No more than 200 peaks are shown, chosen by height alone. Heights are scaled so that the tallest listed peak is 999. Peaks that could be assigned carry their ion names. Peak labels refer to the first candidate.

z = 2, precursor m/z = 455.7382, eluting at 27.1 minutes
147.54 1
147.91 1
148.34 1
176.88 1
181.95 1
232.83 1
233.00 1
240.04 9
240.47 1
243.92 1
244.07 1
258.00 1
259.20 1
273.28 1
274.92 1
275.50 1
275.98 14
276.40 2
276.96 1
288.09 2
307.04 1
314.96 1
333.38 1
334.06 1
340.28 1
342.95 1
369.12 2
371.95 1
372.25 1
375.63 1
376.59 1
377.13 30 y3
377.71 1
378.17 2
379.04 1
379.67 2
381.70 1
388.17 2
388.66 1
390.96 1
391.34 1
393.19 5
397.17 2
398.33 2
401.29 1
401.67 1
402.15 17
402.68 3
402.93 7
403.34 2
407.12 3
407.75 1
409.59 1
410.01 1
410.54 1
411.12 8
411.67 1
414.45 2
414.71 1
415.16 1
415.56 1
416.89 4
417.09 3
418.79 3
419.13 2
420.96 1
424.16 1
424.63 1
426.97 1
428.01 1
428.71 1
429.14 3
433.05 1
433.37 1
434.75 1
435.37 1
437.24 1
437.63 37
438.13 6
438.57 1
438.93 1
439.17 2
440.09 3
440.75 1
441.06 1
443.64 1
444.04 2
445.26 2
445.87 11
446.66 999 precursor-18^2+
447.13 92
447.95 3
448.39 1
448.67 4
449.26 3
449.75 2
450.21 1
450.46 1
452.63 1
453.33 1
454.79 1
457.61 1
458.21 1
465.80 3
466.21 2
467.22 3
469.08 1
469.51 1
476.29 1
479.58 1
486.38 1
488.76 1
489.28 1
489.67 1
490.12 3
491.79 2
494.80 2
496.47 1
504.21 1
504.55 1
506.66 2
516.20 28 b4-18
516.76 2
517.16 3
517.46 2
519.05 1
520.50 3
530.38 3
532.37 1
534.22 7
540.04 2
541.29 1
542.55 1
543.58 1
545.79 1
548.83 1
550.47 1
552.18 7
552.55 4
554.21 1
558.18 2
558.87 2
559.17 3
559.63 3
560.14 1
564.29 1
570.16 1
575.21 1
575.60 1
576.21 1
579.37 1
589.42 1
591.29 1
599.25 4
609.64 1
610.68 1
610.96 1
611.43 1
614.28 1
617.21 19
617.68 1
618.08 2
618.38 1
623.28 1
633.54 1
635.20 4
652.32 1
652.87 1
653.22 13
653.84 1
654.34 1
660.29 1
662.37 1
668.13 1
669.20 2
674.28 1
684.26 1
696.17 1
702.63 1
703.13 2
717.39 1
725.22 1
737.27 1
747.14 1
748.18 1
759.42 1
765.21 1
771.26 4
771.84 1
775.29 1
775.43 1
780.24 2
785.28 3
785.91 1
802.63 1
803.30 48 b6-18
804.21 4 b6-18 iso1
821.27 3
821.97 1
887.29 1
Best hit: EKYLTWA
ID confidence: high, 99%
Other possibilities: none found
Mods: none | Chemical formula: C44H63N9O12 | Monoisotopic mass: 909.4596 Da | Mass error: +2.4 ppm | Cleavages seen: 1 of 6 | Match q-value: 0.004 | Peptide ends: one end was not made by the enzyme

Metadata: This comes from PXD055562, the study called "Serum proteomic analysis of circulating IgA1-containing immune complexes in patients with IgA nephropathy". Sample: Homo sapiens. For digestion, trypsin was used. Fragmentation was carried out by CID, with LTQ Orbitrap Velos as the instrument. Fragment masses are of low resolution, good to about 0.5 m/z.